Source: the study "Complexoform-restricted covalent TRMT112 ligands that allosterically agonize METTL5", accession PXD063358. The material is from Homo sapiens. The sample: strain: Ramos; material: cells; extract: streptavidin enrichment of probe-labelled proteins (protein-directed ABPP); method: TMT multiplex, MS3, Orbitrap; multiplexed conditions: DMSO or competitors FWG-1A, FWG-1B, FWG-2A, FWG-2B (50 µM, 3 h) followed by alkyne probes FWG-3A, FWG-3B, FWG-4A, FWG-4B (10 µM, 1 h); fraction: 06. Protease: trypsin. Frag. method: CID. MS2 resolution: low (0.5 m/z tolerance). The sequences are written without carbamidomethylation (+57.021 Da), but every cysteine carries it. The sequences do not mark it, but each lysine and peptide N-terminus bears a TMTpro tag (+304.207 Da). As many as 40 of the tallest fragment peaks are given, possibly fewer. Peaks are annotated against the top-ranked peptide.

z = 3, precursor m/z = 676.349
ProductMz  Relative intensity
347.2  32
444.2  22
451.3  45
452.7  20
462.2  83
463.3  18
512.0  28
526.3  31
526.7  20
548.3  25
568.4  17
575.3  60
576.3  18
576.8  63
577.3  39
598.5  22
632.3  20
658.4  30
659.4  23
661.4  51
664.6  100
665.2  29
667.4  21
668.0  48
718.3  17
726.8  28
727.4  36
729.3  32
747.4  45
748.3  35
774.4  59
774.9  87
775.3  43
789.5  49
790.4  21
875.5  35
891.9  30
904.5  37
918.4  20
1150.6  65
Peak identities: y3 +TAR at 347.2, y4 +D at 462.2, y5 +L at 575.3, y7 +AT at 747.4, y8 +Q at 875.5, b2 +QD at 548.3, b3 +I at 661.4, b4 +Q at 789.5, b5 +D at 904.5, b5++ at 452.7, b7++ +FT at 576.8, b10++ +QAT at 727.4, b13++ +LDT at 891.9, y4-H2O at 444.2, y6-H2O at 658.4, b9-H2O++ at 667.4, b11-H2O++ at 774.4, b10-H2O++ or b10-NH3++ at 718.3, y4 M+1 at 463.3, y5 M+1 at 576.3, b4 M+1 at 790.4
Peptide matches:
  QDIQDFTQATLDTAR: confident
Modified residues: only the fixed ones | Molecular formula: C80[13C]7H140N22[15N]2O31 | Calculated monoisotopic mass: 2026.0292 Da | Bond coverage: 10 of 14 | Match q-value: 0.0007 | Source protein: Capping protein, Arp2/3 and myosin-I linker protein 2 (CARMIL2, Q6F5E8) | Protein positions: 806-820 | Observed mass: 2026.025 Da